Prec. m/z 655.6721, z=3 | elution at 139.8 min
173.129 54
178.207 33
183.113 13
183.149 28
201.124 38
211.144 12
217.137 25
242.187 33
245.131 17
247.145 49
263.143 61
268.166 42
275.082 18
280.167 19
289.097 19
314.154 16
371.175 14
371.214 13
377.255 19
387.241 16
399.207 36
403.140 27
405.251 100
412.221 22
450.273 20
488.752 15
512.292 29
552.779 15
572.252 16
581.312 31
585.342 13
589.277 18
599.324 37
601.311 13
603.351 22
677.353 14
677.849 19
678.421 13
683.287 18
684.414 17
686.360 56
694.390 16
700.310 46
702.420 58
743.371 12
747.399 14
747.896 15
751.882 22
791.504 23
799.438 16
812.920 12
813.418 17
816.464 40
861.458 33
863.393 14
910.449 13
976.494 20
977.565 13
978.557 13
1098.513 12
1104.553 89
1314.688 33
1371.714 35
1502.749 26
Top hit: KIYPTVNC(+57.02)QPLGMISLM - 99%
Monoisotopic mass: 1963.9933 Da | Explained intensity: 74% | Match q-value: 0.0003 | Measured neutral mass: 1963.994 Da | Specificity: one end was not made by the enzyme | Order not fixed by the main ion series: K1-I2, P4-T5, I14-S15, L16-M17
Fragment assignments:
263.143: y2
861.458: y8
242.187: b2
405.251: b3
603.351: b5
702.420: b6
816.464: b7
976.494: b8
488.752: b8++
1104.553: b9
552.779: b9++
601.311: b10++
1314.688: b11
1371.714: b12
686.360: b12++
1502.749: b13
751.882: b13++
245.131: y2-H2O
387.241: b3-H2O
585.342: b5-H2O
684.414: b6-H2O
799.438: b7-NH3
677.353: b12-H2O++
677.849: b12-NH3++
743.371: b13-NH3++
377.255: a3
173.129: internal TV-CO
183.113: internal TV-H2O
183.149: internal PL-CO
201.124: internal TV
211.144: internal PL
268.166: internal PLG
275.082: internal NC(+57.02)
289.097: internal C(+57.02)Q
399.207: internal PLGM
403.140: internal NC(+57.02)Q
412.221: internal PTVN
512.292: internal PLGMI
572.252: internal PTVNC(+57.02)
599.324: internal PLGMIS
700.310: internal PTVNC(+57.02)Q

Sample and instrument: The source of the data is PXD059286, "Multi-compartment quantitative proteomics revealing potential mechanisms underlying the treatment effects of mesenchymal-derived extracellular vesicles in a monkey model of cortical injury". Sample species: Macaca mulatta. Experimental condition: material: depleted plasma; health: cortical injury of primary motor cortex; time: 14 days after injury (before second infusion). Proteins were cut into peptides with trypsin. Acquired on Orbitrap Fusion Lumos with HCD.